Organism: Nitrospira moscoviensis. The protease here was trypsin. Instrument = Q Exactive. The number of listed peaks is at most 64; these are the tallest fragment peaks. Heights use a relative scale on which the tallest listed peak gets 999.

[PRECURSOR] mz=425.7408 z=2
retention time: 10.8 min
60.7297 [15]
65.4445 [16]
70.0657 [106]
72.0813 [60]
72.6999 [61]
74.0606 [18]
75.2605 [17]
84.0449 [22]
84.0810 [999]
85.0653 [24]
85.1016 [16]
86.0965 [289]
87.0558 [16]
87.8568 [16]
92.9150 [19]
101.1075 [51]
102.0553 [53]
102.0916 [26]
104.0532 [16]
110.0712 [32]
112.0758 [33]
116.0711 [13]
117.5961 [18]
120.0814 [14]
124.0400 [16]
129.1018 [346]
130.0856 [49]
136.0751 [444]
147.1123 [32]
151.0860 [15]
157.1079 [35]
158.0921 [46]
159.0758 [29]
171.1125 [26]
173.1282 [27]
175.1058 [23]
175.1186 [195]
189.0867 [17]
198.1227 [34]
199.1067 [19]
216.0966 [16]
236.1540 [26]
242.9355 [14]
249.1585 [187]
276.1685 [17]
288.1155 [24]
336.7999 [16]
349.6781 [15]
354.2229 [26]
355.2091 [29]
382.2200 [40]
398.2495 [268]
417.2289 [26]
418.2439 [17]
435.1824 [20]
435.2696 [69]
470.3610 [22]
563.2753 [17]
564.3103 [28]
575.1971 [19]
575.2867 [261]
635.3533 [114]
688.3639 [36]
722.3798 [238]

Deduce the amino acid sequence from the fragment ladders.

The 2+ precursor ion, m/z 425.7408, has neutral mass 849.467 Da.

From a start of water plus a proton (19.018), the y ions read from the C-terminal end:
y1 175.1186: +156.1008 = R
y3 435.2696: +260.1510 = possibly F + L/I (order not shown)
y4 564.3103: +129.0407 = E
y5 635.3533: +71.0430 = A
y6 722.3798: +87.0265 = S
Gap from the last y ion to MH+: 128.09 = K

Combined: KSAE<260.1510>R. These steps give only the mass of each gap.

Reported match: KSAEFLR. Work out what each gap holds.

The gap of 260.1510 is FL, calculated 260.152.
The whole peptide comes to 849.471 Da, against 849.467 measured.

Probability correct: 99%
Identified fragments: 175.12: y1 | 435.27: y3 | 564.31: y4 | 635.35: y5 | 722.38: y6 | 563.28: b5 | 157.11: y1-H2O | 158.09: y1-NH3 | 418.24: y3-NH3 | 198.12: b2-H2O | 199.11: b2-NH3 | 101.11: a1 | 417.23: precursor-NH3²⁺ | 288.12: SAE internal | 435.18: SAEF internal | 84.04: imm E-H2O | 84.08: imm K-NH3 | 86.10: imm L/I | 102.06: imm E | 120.08: imm F